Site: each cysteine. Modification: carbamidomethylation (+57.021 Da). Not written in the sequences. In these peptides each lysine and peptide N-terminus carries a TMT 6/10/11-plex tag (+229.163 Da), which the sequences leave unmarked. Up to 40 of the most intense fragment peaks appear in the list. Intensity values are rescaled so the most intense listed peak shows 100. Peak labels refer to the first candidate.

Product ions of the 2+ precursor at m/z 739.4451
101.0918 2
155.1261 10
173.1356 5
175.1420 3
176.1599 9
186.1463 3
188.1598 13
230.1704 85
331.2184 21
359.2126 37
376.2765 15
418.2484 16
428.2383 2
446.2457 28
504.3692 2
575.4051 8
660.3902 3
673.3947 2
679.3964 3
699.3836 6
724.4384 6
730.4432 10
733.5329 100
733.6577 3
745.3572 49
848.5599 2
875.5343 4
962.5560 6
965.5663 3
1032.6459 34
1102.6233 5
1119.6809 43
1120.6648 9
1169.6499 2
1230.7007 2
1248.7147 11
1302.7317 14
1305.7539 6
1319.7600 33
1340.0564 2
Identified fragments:
mz,ion
376.2765,y1 +K
733.5329,y2 +K
848.5599,y3 +D
1032.6459,y5 +PS
1119.6809,y6 +S
359.2126,b1 +E
446.2457,b2 +S
745.3572,b5 +PSD
1102.6233,b6 +K
428.2383,b2-H2O
331.2184,a1
418.2484,a2
730.4432,prec-H2O++
230.1704,tag ion
Candidates: {"ESPSDKK": "fairly high, 95%"}
Modifications: only the fixed ones | Chemical formula: C56[13C]12H115N12[15N]3O20 | Monoisotopic mass: 1476.8756 Da | Precursor error: +0.0 ppm | Intensity explained: 72% | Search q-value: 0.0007 | Source protein: Matrin-3 (MATR3, P43243) | Location: 603-609

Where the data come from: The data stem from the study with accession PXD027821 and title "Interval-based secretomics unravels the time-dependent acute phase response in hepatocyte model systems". In terms of species, the sample is from Homo sapiens. Conditions of this sample: material: secretome (cell culture supernatant). The proteins underwent trypsin digestion. The instrument was Q Exactive.